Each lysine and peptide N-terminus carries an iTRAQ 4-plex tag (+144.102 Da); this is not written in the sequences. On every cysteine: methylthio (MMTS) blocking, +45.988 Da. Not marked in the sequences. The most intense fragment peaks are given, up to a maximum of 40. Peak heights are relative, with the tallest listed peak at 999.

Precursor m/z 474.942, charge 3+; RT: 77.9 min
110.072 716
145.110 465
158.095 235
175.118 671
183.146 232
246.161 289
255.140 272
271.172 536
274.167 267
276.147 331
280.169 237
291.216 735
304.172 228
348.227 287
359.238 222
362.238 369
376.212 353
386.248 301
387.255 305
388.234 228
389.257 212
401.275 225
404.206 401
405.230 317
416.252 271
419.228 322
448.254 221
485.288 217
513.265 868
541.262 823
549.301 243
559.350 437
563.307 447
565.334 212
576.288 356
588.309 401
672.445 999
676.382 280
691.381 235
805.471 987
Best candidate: MQHPILVTAIR (high, 99%)
Formula: C61[13C]3H111N18[15N]O15S
Fragment assignments: 175.118: y1; 359.238: y3; 559.350: y5; 672.445: y6; 276.147: b1; 404.206: b2; 541.262: b3; 376.212: b5^2+; 158.095: y1-NH3; 271.172: y2-NH3; 565.334: y10-H2O^2+; 513.265: a3; 110.072: imm(H); 145.110: tag ion

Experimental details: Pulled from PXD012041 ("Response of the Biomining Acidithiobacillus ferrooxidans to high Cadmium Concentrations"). The sample was taken from Acidithiobacillus ferrooxidans ATCC 53993. Recorded for this sample: strain: ATCC 53993; material: cells; itraq mix: control (114), adapted to 100 mM CdSO4 (115), 60 min shock in 75 mM CdSO4 (116). The peptides come from proteins digested with trypsin. Measurements were performed with TripleTOF 5600 as the instrument.